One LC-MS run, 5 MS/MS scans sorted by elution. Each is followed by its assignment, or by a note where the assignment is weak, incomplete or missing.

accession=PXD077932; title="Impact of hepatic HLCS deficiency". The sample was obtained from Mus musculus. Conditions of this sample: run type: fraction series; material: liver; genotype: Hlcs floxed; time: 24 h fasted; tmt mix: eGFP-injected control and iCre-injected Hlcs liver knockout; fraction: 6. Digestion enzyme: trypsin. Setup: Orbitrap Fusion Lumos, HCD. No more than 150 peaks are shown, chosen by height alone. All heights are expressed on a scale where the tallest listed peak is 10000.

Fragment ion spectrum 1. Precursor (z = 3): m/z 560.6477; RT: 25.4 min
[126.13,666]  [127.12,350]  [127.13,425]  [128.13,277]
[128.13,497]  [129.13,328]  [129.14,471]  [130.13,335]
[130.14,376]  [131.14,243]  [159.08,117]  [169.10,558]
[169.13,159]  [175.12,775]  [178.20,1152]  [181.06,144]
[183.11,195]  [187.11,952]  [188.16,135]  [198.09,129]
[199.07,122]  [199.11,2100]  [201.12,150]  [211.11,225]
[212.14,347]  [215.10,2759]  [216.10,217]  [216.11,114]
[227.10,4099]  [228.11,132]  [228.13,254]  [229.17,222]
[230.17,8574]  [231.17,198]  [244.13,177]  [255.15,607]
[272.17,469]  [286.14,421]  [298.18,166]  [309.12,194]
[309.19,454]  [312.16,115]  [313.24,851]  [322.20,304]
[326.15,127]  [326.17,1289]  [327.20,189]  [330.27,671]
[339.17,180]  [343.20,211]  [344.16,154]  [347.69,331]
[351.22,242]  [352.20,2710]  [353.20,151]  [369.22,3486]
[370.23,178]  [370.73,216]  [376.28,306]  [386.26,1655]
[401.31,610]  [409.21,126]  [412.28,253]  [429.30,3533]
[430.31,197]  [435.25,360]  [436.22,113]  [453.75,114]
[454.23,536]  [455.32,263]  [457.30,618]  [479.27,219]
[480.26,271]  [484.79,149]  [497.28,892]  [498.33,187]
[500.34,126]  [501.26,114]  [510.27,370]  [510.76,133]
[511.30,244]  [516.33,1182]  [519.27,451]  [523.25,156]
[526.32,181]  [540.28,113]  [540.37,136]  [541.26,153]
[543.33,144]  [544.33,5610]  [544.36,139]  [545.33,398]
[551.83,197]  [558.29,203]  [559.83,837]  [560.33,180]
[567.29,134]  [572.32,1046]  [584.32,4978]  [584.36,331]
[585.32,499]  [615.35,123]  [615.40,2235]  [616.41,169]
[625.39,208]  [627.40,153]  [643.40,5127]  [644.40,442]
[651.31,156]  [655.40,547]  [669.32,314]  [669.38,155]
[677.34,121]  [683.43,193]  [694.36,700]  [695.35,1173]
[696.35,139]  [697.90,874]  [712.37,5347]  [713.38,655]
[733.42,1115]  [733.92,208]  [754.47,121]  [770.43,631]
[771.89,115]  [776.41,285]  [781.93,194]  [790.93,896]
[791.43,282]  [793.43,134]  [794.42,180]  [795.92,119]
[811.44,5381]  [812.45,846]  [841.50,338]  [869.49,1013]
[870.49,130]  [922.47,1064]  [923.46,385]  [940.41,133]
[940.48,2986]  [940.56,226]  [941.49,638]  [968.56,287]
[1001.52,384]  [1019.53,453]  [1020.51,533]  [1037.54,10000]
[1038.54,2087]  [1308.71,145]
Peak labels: no assignments
Sequences that fit: unknown
Measured neutral mass: 1678.921 Da

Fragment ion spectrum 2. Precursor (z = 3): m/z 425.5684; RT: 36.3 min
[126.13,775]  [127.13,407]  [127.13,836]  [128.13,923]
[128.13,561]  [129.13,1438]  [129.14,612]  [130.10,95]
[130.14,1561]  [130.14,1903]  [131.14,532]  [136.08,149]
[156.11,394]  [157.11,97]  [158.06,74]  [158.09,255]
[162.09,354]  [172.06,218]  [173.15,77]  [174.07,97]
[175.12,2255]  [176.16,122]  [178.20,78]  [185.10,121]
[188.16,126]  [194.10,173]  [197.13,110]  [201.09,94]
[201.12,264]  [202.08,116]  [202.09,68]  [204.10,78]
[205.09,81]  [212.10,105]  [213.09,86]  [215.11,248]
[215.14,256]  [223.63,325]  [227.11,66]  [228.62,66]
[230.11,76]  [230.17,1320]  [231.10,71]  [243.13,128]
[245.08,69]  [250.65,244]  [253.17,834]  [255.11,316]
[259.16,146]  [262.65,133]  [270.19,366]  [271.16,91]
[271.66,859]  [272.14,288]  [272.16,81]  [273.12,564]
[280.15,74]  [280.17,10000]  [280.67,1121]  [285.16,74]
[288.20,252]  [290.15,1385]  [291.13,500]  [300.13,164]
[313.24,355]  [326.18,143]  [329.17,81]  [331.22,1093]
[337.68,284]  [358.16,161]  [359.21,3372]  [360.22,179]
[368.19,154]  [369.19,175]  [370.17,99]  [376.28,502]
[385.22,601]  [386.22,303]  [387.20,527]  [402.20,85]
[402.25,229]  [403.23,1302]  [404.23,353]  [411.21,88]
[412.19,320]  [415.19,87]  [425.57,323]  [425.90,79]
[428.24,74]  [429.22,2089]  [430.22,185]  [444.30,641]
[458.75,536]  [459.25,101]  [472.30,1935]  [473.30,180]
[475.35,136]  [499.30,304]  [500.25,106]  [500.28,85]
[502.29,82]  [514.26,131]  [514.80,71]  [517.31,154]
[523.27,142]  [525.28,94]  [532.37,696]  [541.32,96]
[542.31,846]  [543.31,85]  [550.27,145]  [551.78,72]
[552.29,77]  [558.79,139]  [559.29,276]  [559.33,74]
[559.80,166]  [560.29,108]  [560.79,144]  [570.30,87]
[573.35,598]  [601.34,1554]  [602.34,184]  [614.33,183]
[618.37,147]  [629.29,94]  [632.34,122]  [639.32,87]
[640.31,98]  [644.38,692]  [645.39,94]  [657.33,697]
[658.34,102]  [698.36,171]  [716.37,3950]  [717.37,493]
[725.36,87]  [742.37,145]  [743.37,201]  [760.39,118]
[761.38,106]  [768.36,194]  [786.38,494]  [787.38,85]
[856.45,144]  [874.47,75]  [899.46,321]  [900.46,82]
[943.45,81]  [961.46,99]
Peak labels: y1 +R (175.12), y2 +D (290.15), y3++ +R (223.63), y4 +L (559.33), y4++ (280.17), y5++ +D (337.68), y6++ +E (402.20), y7++ +L (458.75), b1 +[TMT6plex]-E (359.21), b2 +L (472.30), b3 +E (601.34), b4 +D (716.37), y1-H2O (157.11), y1-NH3 (158.09), y2-H2O (272.14), y2-NH3 (273.12), y3-H2O (428.24), y3-NH3 (429.22), y3-NH3++ (215.11), y4-H2O (541.32), y4-NH3 (542.31), y4-H2O++ (271.16), y4-NH3++ (271.66), y5-NH3 (657.33), y5-NH3++ (329.17), y6-NH3 (786.38), y7-NH3 (899.46), b4-H2O (698.36), a1 (331.22), a2 (444.30), a3 (573.35), precursor+++ (425.57), internal LE-CO (215.14), internal LE (243.13), internal ED (245.08), internal LR (270.19), internal LED (358.16), internal DLR (385.22), internal DLRD (500.25), internal EDLR (514.26), intact tag (230.17), reporter ion (126.13), reporter ion (127.13), reporter ion (127.13), reporter ion (128.13), reporter ion (128.13), reporter ion (129.13), reporter ion (129.14), reporter ion (130.14), reporter ion (130.14), reporter ion (131.14), y4-NH3++ isotope (272.16), y4++ isotope (280.67), b1 isotope (360.22), precursor+++ isotope (425.90), y3-NH3 isotope (430.22), y7++ isotope (459.25), b2 isotope (473.30), y4-NH3 isotope (543.31), b3 isotope (602.34), y5-NH3 isotope (658.34), b4 isotope (717.37), y6-NH3 isotope (787.38), y7-NH3 isotope (900.46)
Sequences that fit: {"[TMT6plex]-ELEDLRDR": "99%"}
PTMs: a TMT 6/10/11-plex tag on the N-terminus
Chemical formula: C50[13C]4H92N15[15N]O19
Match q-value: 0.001
Measured neutral mass: 1273.683 Da

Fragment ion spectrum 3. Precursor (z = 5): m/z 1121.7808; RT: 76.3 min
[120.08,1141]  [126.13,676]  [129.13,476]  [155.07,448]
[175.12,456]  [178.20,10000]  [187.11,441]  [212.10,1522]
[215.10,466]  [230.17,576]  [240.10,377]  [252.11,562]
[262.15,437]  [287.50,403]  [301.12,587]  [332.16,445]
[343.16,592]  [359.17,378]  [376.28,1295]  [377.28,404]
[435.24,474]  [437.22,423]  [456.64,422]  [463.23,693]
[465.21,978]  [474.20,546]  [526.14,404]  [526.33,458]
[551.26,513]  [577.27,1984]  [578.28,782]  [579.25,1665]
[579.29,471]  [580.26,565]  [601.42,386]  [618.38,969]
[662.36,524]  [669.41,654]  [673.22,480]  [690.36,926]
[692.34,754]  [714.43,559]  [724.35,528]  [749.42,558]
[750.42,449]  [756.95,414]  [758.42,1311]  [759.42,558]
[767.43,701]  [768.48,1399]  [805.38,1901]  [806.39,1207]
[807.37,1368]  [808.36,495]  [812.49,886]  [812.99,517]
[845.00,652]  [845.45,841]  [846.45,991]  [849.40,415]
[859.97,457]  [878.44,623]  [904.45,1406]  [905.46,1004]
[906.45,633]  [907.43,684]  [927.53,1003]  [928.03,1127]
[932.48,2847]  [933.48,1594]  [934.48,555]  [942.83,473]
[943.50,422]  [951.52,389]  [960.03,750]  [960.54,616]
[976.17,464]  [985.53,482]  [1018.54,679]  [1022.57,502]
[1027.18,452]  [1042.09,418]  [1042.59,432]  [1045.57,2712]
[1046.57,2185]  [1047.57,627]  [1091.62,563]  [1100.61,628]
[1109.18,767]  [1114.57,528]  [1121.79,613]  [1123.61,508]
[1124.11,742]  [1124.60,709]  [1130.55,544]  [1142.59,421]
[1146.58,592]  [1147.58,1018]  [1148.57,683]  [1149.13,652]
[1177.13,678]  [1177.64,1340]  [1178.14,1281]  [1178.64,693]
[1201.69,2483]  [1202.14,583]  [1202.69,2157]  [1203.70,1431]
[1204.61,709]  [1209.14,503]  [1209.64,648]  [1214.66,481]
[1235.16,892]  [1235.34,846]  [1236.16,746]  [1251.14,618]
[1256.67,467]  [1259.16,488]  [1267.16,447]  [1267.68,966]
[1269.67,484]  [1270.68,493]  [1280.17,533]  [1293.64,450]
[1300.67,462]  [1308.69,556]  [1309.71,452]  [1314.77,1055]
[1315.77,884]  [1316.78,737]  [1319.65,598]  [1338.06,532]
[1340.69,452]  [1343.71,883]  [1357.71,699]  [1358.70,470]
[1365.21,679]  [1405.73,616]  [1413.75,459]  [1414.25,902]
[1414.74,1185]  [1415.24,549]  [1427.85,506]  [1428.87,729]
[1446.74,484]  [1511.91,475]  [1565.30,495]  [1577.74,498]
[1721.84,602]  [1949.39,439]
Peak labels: no assignments
Sequences that fit: not identified
Measured neutral mass: 5603.868 Da

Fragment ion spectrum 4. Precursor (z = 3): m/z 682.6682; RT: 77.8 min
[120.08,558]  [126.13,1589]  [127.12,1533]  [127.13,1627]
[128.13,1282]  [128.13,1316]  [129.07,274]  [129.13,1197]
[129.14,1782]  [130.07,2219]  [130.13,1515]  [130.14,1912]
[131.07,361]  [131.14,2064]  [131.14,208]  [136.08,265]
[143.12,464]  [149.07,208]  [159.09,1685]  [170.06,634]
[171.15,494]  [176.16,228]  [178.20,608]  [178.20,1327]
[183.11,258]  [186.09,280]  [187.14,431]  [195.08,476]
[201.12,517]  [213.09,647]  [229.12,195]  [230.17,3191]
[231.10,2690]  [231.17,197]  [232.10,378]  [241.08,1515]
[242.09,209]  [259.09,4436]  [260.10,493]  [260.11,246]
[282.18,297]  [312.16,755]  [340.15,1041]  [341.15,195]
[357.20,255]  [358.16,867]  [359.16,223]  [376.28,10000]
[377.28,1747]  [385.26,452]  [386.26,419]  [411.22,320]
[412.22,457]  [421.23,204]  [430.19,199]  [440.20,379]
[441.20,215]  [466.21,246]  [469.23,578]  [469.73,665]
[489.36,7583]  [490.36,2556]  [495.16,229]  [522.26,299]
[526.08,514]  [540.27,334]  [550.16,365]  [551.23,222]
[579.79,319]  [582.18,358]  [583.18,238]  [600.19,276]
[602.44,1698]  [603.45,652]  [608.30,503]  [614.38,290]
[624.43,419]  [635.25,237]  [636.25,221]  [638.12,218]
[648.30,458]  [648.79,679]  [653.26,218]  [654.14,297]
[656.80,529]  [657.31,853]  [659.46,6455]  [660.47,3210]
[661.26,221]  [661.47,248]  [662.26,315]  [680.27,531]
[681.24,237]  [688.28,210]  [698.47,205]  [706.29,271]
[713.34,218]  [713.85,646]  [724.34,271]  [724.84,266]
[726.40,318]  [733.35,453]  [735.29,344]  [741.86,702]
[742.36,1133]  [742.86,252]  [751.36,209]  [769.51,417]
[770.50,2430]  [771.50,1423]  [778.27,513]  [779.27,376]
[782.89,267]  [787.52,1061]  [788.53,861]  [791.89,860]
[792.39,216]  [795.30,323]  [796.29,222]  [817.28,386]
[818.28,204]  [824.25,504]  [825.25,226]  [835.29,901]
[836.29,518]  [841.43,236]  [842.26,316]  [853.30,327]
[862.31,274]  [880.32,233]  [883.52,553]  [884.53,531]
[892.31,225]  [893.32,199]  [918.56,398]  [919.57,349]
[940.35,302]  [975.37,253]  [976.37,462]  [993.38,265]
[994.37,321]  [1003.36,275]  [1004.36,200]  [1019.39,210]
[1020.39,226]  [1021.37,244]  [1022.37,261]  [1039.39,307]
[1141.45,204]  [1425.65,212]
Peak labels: no assignments
Sequences that fit: unidentified
Measured neutral mass: 2044.983 Da

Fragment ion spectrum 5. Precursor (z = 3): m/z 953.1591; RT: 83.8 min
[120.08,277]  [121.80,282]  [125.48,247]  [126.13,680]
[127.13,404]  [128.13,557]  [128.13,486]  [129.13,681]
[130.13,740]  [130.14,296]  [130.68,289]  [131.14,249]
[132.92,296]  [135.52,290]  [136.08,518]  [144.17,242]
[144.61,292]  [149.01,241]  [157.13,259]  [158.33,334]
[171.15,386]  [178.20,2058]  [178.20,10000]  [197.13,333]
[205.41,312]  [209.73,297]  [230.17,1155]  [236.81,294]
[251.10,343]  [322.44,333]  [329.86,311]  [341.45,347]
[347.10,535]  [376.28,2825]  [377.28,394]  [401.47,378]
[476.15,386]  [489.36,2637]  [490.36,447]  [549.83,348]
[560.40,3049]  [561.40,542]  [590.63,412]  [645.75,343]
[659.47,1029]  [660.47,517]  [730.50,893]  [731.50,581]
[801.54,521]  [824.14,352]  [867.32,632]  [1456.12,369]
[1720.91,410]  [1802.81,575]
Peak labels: no assignments
Sequences that fit: no confident match
Measured neutral mass: 2856.455 Da